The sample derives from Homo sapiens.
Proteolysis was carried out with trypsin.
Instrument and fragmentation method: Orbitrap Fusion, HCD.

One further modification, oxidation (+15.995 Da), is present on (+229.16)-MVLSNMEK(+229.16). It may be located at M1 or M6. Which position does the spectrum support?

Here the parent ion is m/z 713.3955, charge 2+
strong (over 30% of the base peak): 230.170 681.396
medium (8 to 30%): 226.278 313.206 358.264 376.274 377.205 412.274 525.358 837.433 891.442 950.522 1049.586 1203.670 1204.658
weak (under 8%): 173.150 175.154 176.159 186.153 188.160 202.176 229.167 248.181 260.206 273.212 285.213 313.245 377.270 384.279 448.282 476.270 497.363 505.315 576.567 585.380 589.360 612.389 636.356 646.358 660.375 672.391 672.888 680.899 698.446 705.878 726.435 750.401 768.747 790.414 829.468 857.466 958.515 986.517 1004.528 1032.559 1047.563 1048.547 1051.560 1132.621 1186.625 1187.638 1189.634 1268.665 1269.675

The fragment evidence, b1 at 377.205, y5 at 837.433 and y6 at 950.522, agrees with M1 but not with M6. M1 bears the modification, and the peptide is (+229.16)-M(+15.99)VLSNMEK(+229.16).

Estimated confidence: 0.99
Fragment annotation: 230.170 is intact tag, 358.264 is y1-H2O, 376.274 is y1, 377.205 is b1, 412.274 is b2-CH4SO, 448.282 is a2, 476.270 is b2, 505.315 is y2, 525.358 is b3-CH4SO, 589.360 is b3, 612.389 is b4-CH4SO, 636.356 is y3, 681.396 is p-CH4SO++, 726.435 is b5-CH4SO, 750.401 is y4, 837.433 is y5, 950.522 is y6, 986.517 is b7-CH4SO, 1032.559 is y7-NH3, 1049.586 is y7